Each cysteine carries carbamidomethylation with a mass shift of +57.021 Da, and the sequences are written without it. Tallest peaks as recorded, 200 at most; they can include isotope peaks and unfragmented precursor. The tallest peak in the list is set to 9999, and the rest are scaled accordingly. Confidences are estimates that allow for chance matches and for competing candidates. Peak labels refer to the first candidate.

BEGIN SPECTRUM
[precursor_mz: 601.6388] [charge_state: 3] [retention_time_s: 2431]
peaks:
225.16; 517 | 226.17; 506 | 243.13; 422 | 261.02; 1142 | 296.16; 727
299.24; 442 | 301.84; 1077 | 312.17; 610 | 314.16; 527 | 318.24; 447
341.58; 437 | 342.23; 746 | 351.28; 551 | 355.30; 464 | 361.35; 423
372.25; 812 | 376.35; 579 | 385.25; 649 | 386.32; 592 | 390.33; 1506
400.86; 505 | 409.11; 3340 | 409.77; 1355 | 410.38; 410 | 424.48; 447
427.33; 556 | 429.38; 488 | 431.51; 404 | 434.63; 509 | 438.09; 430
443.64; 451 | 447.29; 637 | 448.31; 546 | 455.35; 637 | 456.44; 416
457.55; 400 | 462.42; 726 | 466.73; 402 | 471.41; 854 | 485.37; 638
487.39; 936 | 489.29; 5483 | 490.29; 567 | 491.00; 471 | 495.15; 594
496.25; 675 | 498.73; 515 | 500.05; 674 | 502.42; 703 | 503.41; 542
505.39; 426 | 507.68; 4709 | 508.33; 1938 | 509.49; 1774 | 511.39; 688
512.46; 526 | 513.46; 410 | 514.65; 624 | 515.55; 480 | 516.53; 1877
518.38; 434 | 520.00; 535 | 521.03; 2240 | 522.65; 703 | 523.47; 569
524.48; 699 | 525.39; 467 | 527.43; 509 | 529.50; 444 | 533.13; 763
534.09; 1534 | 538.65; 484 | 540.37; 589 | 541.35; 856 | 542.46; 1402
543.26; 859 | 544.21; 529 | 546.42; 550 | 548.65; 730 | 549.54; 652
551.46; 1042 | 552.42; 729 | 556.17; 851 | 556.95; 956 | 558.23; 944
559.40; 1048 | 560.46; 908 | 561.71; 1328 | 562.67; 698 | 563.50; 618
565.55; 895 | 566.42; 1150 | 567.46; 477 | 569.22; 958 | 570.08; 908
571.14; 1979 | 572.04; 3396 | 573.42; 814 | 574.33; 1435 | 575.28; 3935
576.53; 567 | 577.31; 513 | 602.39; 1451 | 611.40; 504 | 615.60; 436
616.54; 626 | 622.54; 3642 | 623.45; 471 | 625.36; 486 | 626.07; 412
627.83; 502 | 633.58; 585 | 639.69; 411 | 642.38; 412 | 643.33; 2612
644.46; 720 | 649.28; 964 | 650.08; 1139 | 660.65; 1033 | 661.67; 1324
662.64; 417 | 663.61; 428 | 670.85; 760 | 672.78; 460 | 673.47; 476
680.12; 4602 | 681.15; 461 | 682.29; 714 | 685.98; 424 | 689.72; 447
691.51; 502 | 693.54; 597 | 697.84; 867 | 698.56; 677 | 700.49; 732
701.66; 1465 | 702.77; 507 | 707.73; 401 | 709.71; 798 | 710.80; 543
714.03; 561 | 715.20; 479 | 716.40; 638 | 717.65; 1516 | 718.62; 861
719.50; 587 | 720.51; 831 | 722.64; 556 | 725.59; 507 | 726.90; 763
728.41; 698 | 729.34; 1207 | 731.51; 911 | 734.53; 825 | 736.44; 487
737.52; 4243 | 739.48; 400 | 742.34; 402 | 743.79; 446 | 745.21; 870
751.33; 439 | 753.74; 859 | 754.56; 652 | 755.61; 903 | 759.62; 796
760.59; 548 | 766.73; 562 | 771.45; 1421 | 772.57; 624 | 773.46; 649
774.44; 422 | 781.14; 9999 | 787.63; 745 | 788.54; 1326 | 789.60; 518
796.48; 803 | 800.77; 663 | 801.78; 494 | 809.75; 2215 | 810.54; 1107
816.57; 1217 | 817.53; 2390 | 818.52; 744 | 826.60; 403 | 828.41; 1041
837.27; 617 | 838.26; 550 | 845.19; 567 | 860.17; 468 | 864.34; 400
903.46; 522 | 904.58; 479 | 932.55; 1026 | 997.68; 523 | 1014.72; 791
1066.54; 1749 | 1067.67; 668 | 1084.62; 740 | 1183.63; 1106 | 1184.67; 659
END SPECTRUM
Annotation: 390.33 (y4) | 489.29 (y5) | 701.66 (y7) | 788.54 (y8) | 507.68 (y10^2+) | 572.04 (y11^2+) | 622.54 (y12^2+) | 680.12 (y13^2+) | 737.52 (y14^2+) | 781.14 (y15^2+) | 372.25 (y4-H2O) | 471.41 (y5-H2O) | 643.33 (b6-H2O) | 771.45 (b7-H2O or y8-NH3) | 490.29 (y5 isotope) | 644.46 (b6-H2O isotope) | 702.77 (y7 isotope)
Hits:
  ELSDDTKPESVIVEGGK (99%)
Theoretical neutral mass: 1801.8945 Da | Mass error: +0.0 ppm | Matched intensity: 25% | Backbone bonds with an ion: 10 of 16 | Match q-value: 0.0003 | Precursor neutral mass: 1801.895 Da | Order not shown by the fragments: E1-L2, P8-E9, V11-I12, E14-K17

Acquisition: Protease for the digest: trypsin. The fragment scans are low resolution (about ±0.5 m/z).